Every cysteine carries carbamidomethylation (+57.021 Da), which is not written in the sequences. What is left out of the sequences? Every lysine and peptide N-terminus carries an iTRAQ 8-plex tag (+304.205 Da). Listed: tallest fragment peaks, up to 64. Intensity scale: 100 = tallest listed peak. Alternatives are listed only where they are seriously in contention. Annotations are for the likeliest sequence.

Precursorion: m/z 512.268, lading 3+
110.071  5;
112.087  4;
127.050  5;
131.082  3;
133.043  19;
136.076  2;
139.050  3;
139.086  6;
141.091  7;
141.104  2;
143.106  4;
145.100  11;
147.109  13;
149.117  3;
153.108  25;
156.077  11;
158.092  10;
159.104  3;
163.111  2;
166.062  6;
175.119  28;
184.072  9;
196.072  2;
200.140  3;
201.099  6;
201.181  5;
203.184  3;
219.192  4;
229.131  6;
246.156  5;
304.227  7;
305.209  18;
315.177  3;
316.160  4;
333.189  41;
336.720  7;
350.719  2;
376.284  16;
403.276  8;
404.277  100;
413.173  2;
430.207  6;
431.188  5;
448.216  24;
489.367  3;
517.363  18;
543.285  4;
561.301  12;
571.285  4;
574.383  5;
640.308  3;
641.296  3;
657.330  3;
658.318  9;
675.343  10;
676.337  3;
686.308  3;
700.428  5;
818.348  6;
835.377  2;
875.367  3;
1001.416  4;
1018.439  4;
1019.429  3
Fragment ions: 175.119 y(1) +R; 246.156 y(2) +A; 333.189 y(3) +S; 448.216 y(4) +D; 561.301 y(5) +L; 675.343 y(6) +N; 835.377 y(7) +C; 1018.439 y(10) +GS(-18.01)G; 404.277 b(1) +V; 517.363 b(2) +I; 574.383 b(3) +G; 700.428 b(5) +S(-18.01)G; 158.092 y(1)-NH3; 229.131 y(2)-NH3; 315.177 y(3)-H2O; 316.160 y(3)-NH3; 430.207 y(4)-H2O; 431.188 y(4)-NH3; 543.285 y(5)-H2O; 657.330 y(6)-H2O; 658.318 y(6)-NH3; 818.348 y(7)-NH3; 875.367 y(8)-NH3; 1001.416 y(10)-NH3; 376.284 a(1); 489.367 a(2); 127.050 GS(-18.01) internal; 166.062 GS(-18.01)G-H2O internal; 184.072 GS(-18.01)G internal; 112.087 imm R-NH3; 133.043 imm C(cam)
Best match: VIGS(-18.01)GCNLDSAR (0.90)
Molecular formula: C56[13C]7H107N20[15N]O21S
Matched intensity: 67%
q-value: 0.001
Observed mass: 1533.782 Da
Order not fixed by the main ion series: S4-G5

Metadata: organism=Capra hircus. Experimental condition: strain: Anhui white goat; material: ovary; itraq mix: prepubertal and pubertal ovaries. Enzymatic digestion was performed using trypsin. Instrument used: Q Exactive HF.